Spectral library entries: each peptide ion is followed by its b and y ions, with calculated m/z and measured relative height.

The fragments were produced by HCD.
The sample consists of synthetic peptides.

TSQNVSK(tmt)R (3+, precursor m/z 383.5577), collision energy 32
- (175.119,160) [y1]
- (189.087,80) [b2]
- (266.692,20) [y2++]
- (310.208,180) [y3++]
- (359.742,140) [y4++]
- (416.764,440) [y5++]
- (480.793,689) [y6++]
- (524.309,999) [y7++]
- (718.477,20) [y4]

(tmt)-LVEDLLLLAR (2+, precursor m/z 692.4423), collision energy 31
- (175.119,669) [y1]
- (246.156,100) [y2]
- (343.254,709) [b1]
- (359.240,80) [y3]
- (442.323,300) [b2]
- (472.324,60) [y4]
- (571.365,200) [b3]
- (585.408,70) [y5]
- (686.392,999) [b4]
- (698.492,969) [y6]
- (799.476,260) [b5]
- (813.519,160) [y7]
- (912.560,420) [b6]
- (942.562,170) [y8]
- (1025.644,260) [b7]
- (1041.630,320) [y9]
- (1138.729,100) [b8]
- (1209.766,100) [b9]

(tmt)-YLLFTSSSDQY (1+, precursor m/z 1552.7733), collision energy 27
- (393.234,140) [b1]
- (506.318,310) [b2]
- (619.402,509) [b3]
- (766.470,569) [b4]
- (867.518,599) [b5]
- (934.379,60) [y8]
- (954.550,330) [b6]
- (1041.582,310) [b7]
- (1047.463,50) [y9]
- (1128.614,200) [b8]
- (1160.547,50) [y10]
- (1243.641,999) [b9]
- (1371.699,589) [b10]

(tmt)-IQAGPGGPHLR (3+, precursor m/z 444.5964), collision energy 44
- (175.119,380) [y1]
- (213.135,100) [y3++]
- (261.661,100) [y4++]
- (288.203,210) [y2]
- (290.172,70) [y5++]
- (318.682,60) [y6++]
- (343.254,849) [b1]
- (367.209,90) [y7++]
- (425.262,180) [y3]
- (471.313,999) [b2]
- (522.315,150) [y4]
- (542.350,230) [b3]
- (579.336,140) [y5]
- (599.371,350) [b4]
- (636.358,410) [y6]
- (733.410,110) [y7]
- (753.446,10) [b6]
- (790.432,40) [y8]
- (810.467,10) [b7]
- (861.469,10) [y9]

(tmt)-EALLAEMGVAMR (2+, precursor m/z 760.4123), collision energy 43
- (175.119,999) [y1]
- (306.159,70) [y2]
- (359.213,440) [b1]
- (430.250,440) [b2]
- (543.334,440) [b3]
- (656.418,280) [b4]
- (664.327,160) [y6]
- (727.455,210) [b5]
- (856.498,240) [b6]
- (864.407,80) [y8]
- (977.491,120) [y9]
- (1044.560,140) [b8]
- (1161.612,110) [y11]
- (1345.706,80) [b11]

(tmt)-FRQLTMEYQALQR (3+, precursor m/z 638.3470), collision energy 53
- (175.119,999) [y1]
- (267.173,250) [b2++]
- (303.178,110) [y2]
- (331.203,120) [b3++]
- (377.239,230) [b1]
- (387.745,60) [b4++]
- (416.262,170) [y3]
- (438.269,140) [b5++]
- (487.299,110) [y4]
- (503.789,120) [b6++]
- (533.340,320) [b2]
- (568.310,210) [b7++]
- (615.357,60) [y5]
- (661.398,20) [b3]
- (774.482,20) [b4]
- (778.421,60) [y6]
- (875.530,40) [b5]
- (907.463,20) [y7]
- (1006.571,20) [b6]
- (1135.613,40) [b7]

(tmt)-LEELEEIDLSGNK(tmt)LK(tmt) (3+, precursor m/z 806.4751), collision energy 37
- (343.254,380) [b1]
- (376.276,440) [y1]
- (423.812,90) [y3++]
- (472.297,350) [b2]
- (480.834,90) [y4++]
- (489.360,240) [y2]
- (509.345,200) [y5++]
- (552.861,240) [y6++]
- (601.339,420) [b3]
- (609.403,999) [y7++]
- (666.916,130) [y8++]
- (714.424,250) [b4]
- (723.458,140) [y9++]
- (787.980,100) [y10++]
- (843.466,300) [b5]
- (846.618,50) [y3]
- (852.501,90) [y11++]
- (909.043,100) [y12++]
- (960.661,30) [y4]
- (965.033,110) [b13++]
- (972.509,320) [b6]
- (1017.682,110) [y5]
- (1021.575,70) [b14++]
- (1038.085,110) [y14++]
- (1085.593,100) [b7]
- (1104.714,160) [y6]
- (1200.620,330) [b8]
- (1217.798,60) [y7]
- (1313.704,50) [b9]
- (1332.825,90) [y8]
- (1400.736,30) [b10]
- (1445.909,30) [y9]
- (1571.800,20) [b12]
- (1574.952,20) [y10]
- (1703.994,20) [y11]

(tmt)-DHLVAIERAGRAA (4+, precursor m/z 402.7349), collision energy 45
- (161.092,30) [y2]
- (241.632,140) [b2++]
- (298.174,30) [b3++]
- (301.180,70) [y6++]
- (317.193,10) [y3]
- (345.197,999) [b1]
- (347.708,10) [b4++]
- (365.701,20) [y7++]
- (374.215,80) [y4]
- (383.226,10) [b5++]
- (422.243,140) [y8++]
- (445.252,100) [y5]
- (457.762,140) [y9++]
- (482.256,450) [b2]
- (507.296,90) [y10++]
- (563.838,10) [y11++]
- (595.340,30) [b3]

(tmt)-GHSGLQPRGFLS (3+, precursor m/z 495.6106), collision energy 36
- (106.050,230) [y1]
- (110.071,90) [immonium H]
- (212.629,200) [b2++]
- (219.134,60) [y2]
- (256.145,190) [b3++]
- (284.656,579) [b4++]
- (287.192,100) [b1]
- (341.198,170) [b5++]
- (405.227,140) [b6++]
- (424.251,350) [b2]
- (459.264,20) [y8++]
- (511.283,80) [b3]
- (531.804,80) [b8++]
- (560.315,210) [b9++]
- (568.304,390) [b4]
- (579.325,30) [y5]
- (633.849,719) [b10++]
- (676.378,999) [y6]
- (681.388,220) [b5]
- (690.391,90) [b11++]
- (804.436,160) [y7]
- (809.447,80) [b6]
- (917.520,50) [y8]
- (974.542,60) [y9]
- (1061.574,20) [y10]

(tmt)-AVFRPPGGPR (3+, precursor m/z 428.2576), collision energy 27
- (175.119,70) [y1]
- (242.137,40) [y5++]
- (272.172,10) [y2]
- (290.664,390) [y6++]
- (301.207,50) [b1]
- (329.193,10) [y3]
- (352.226,999) [b4++]
- (368.714,20) [y7++]
- (386.215,60) [y4]
- (400.276,220) [b2]
- (400.753,20) [b5++]
- (442.248,30) [y8++]
- (477.790,60) [b7++]
- (483.267,220) [y5]
- (491.783,70) [y9++]
- (506.301,400) [b8++]
- (547.344,90) [b3]
- (554.827,120) [b9++]
- (580.320,549) [y6]
- (703.445,20) [b4]

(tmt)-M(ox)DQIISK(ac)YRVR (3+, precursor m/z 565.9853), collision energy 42
- (175.119,999) [y1]
- (274.187,220) [y2]
- (297.180,60) [y4++]
- (382.232,90) [y5++]
- (425.748,100) [y6++]
- (482.290,130) [y7++]
- (492.233,130) [b2]
- (538.832,90) [y8++]
- (593.352,110) [y4]
- (602.862,340) [y9++]
- (620.291,300) [b3]
- (660.375,210) [y10++]
- (733.375,80) [b4]
- (763.457,50) [y5]
- (850.489,320) [y6]
- (963.573,90) [y7]